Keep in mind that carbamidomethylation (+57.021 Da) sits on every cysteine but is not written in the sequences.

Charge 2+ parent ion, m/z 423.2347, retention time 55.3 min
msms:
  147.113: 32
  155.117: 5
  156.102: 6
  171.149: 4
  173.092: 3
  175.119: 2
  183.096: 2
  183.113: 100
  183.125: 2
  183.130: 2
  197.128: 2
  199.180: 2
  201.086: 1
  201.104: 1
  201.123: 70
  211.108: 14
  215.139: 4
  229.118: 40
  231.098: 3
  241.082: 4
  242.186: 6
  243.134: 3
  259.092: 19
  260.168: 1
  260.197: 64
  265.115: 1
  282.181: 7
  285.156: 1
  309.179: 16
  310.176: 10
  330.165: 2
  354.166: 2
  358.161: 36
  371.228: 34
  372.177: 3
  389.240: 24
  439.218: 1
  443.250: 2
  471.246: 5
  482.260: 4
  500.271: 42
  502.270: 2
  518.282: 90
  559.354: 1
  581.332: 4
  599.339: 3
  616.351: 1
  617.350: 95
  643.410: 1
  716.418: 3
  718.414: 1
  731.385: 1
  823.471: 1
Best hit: EVVEELK
Certainty: 99%
Molecular formula: C37H64N8O14
Calculated monoisotopic mass: 844.4542 Da
Bond coverage: 6 of 6
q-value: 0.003
Organism: Bdellovibrio bacteriovorus
Precursor neutral mass: 844.455 Da
Order not shown by the fragments: none
Marked peaks: y1 = 147.113, y2 = 260.197, y3 = 389.240, y4 = 518.282, y5 = 617.350, y5^2 = 309.179, y6 = 716.418, b2 = 229.118, y2-18 = 242.186, y3-18 = 371.228, y4-18 = 500.271, y5-18 = 599.339, b2-18 = 211.108, b3-18 = 310.176, b4-18 = 439.218, a2 = 201.123, internal-EL-28 = 215.139, internal-EE-28 = 231.098, internal-EE-18 = 241.082, internal-EL = 243.134, internal-EE = 259.092, internal-EEL-18 = 354.166, internal-VEE = 358.161, internal-EEL = 372.177, internal-VEEL = 471.246

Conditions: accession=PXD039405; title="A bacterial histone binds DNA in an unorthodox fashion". Recorded for this sample: organism: Bdellovibrio bacteriovorus; material: cells; extract: whole cell extract; method: Q Exactive, HCD, 120 min gradient. The proteins underwent trypsin digestion. MS2 fragmentation method: HCD.